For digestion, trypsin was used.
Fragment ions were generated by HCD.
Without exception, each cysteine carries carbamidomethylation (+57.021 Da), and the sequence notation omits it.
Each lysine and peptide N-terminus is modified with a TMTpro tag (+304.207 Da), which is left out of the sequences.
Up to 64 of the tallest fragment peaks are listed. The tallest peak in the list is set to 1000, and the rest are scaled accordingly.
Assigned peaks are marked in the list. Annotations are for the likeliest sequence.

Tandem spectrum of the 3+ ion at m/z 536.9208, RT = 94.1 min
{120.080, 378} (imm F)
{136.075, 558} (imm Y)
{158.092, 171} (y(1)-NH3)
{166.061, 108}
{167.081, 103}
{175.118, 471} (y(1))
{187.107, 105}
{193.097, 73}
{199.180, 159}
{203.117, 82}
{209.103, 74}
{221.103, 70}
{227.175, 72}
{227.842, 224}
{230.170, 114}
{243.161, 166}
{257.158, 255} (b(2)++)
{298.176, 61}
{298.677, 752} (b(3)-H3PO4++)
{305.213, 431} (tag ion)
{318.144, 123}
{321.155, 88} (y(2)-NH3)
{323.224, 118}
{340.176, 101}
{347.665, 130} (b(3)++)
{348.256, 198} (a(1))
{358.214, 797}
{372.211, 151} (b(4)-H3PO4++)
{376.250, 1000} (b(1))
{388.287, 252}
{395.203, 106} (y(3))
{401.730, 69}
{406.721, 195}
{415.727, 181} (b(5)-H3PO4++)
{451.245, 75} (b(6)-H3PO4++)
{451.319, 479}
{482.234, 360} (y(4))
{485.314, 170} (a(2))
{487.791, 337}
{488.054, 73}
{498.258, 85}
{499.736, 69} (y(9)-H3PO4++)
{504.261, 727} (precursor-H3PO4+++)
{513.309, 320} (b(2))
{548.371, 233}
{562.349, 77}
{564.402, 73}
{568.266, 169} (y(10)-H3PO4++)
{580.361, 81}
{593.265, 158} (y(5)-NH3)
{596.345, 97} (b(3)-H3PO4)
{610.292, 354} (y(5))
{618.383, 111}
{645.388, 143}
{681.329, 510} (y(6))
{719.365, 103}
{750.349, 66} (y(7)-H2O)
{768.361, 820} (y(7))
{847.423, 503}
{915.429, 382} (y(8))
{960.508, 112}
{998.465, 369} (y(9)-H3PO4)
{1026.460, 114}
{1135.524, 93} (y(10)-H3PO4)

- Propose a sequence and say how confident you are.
  AHT(+79.97)FSAQSGYR (almost certain)